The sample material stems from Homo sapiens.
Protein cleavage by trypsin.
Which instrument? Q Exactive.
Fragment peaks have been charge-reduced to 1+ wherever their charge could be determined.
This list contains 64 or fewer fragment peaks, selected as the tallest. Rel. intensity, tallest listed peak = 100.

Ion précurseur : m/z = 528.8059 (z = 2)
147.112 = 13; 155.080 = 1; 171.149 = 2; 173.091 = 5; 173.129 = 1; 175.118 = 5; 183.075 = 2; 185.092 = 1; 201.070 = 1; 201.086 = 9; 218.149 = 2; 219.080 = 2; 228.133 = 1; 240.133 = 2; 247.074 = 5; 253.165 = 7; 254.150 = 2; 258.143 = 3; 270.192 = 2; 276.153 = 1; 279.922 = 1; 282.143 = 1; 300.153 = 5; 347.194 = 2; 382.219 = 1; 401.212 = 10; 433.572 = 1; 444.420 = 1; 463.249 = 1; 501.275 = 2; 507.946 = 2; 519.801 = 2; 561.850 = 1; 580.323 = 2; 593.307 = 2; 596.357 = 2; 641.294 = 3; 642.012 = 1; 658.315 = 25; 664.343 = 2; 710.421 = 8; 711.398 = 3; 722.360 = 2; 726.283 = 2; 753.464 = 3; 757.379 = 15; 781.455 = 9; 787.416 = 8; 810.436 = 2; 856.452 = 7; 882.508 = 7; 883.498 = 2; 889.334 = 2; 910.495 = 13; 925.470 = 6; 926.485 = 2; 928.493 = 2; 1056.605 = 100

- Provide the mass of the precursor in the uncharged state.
  That works out to 1055.597 Da: (m/z − 1.00728) × 2.

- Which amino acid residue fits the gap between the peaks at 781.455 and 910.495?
  The gap is 129.040, which matches glutamate (E), residue mass 129.043.

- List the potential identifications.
    IRPLTEAEK (98%)

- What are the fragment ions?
  147.11 y1+
253.17 b2-NH3+
258.14 y2-H2O+
270.19 b2+
276.15 y2+
347.19 y3+
519.80 p-H2O++
710.42 b6+
753.46 a7+
781.46 b7+
787.42 y7+
882.51 a8+
910.50 b8+
926.49 y8-NH3+
1056.61 p+

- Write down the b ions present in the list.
  b2, b6, b7 and b8.